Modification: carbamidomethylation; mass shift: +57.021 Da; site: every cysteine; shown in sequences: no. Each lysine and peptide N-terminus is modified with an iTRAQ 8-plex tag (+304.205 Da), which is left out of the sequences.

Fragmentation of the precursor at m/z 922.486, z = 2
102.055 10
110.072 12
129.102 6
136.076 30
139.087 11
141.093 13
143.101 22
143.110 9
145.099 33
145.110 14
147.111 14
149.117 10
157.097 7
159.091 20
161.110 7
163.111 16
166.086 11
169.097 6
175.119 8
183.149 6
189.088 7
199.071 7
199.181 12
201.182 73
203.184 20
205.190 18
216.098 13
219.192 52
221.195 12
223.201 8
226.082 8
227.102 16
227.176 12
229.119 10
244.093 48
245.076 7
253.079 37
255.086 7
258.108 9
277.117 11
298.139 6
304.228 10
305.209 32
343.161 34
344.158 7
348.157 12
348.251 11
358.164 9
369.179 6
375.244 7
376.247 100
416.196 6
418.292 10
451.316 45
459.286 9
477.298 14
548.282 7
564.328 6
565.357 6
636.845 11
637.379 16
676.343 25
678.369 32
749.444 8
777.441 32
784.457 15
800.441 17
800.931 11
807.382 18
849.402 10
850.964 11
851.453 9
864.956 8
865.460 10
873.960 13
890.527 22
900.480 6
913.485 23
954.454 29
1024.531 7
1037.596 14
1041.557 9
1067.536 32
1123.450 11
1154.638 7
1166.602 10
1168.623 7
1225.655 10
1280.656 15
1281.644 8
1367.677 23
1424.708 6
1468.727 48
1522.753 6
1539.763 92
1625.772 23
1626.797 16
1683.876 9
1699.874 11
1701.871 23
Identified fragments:
548.28,y(4)
676.34,y(6) +GA
807.38,y(7) +M
954.45,y(8) +F
1067.54,y(9) +L
1166.60,y(10) +V
1280.66,y(11) +N
1367.68,y(12) +S
1468.73,y(13) +T
376.25,b(1) +A
477.30,b(2) +T
564.33,b(3) +S
678.37,b(4) +N
777.44,b(5) +V
890.53,b(6) +L
1037.60,b(7) +F
1168.62,b(8) +M
1225.66,b(9) +G
800.44,b(12)^2 +AFR
864.96,b(13)^2 +E
227.10,y(2)-18
459.29,b(2)-18
348.25,a(1)
749.44,a(5)
913.49,p-18^2
102.06,Imm-E
865.46,b(13)^2 13C
Peptide candidates:
1) ATSNVLFMGAFREP: confident, 99%
Molecular formula: C76[13C]7H130N21[15N]O23S
Calculated mass: 1842.9605 Da
Bond coverage: 12 of 13
Protein's organism: Penaeus vannamei
Measured neutral mass: 1842.957 Da

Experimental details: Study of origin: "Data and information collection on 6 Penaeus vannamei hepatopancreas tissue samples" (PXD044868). The sample was sourced from Penaeus vannamei. Conditions of this sample: material: hepatopancreas; treatment: white spot syndrome virus infection; time: 12 h post infection. The proteins were cleaved with trypsin. Mass spectrometer used: Q Exactive HF.